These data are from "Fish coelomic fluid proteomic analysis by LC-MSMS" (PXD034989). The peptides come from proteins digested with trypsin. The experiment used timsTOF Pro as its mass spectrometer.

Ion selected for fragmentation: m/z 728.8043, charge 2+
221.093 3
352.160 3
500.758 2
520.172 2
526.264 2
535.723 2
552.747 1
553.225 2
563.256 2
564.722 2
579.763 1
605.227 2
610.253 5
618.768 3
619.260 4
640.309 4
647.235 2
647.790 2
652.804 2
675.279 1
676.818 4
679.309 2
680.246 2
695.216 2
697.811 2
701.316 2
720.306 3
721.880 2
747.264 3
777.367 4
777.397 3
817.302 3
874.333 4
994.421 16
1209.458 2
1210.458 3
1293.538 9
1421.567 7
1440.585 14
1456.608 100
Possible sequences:
1. YGNQGC(cam)HGGFMTK: near certain
Mods: carbamidomethylation on C6
Formula: C61H89N19O19S2
Explained intensity: 74%
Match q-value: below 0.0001
Residues whose order the peaks leave open: N3-Q4, G5-C6, F10-M11, T12-K13
Interpreted peaks: b_2 at 221.093; y_4 at 526.264; y_10-H2O²⁺ at 552.747; y_10-NH3²⁺ at 553.225; b_11²⁺ at 605.227; y_11-NH3²⁺ at 610.253; y_11²⁺ at 618.768; y_6 at 640.309; b_12-NH3²⁺ at 647.235; b_6 at 680.246; precursor-NH3²⁺ at 720.306; y_7 at 777.367; b_7 at 817.302; b_8 at 874.333; y_9 at 994.421; b_11 at 1209.458; b_11+i at 1210.458; y_12 at 1293.538; precursor at 1456.608